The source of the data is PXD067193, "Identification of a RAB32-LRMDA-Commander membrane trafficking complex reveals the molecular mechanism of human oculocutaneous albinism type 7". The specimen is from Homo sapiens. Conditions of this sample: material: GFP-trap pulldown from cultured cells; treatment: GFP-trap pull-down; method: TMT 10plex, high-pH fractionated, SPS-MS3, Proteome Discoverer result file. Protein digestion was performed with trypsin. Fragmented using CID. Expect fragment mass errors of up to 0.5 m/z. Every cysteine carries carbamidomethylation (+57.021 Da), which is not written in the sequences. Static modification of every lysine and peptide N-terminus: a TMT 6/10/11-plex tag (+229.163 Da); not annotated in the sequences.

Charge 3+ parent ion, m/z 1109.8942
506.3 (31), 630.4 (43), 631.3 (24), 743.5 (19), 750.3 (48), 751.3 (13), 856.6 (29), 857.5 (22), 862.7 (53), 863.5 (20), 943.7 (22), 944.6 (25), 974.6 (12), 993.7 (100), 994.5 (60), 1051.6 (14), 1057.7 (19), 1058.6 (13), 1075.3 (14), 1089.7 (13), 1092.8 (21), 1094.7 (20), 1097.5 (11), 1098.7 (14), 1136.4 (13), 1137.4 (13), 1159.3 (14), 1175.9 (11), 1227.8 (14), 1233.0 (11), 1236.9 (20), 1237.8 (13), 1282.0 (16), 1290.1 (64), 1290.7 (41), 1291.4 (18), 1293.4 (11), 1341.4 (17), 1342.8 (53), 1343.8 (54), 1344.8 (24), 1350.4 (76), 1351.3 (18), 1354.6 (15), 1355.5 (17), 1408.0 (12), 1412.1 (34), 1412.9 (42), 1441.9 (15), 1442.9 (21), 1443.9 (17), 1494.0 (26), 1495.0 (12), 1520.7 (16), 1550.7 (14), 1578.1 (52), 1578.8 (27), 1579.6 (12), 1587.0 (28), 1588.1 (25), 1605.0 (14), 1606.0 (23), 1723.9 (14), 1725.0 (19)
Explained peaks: y4 506.3; y6 750.3; y12 1723.9; y14 2+ 993.7; y17 2+ 1136.4; y19 2+ 1236.9; y20 2+ 1293.4; y23 2+ 1442.9; b4 630.4; b5 743.5; b6 856.6; b8 1057.7; b10 1227.8; b11 1342.8; b12 1441.9; b13 1605.0; b19 2+ 1290.1; b20 2+ 1354.6; b21 2+ 1412.1; y16-H2O 2+ 1098.7; y12 2+ or y20 3+ 862.7; b7 or y13 2+ 943.7; y6 13C 751.3; b8 13C 1058.6; b11 13C 1343.8
Peptide call: ITADLLSNGIDVYPQKEFDEDSEDR
Chance of being right: 99%
Could also be: none
Modified residues: only the fixed ones
Calculated mass: 3326.6560 Da
Backbone bonds with an ion: 12 of 24
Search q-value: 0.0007
Measured neutral mass: 3326.661 Da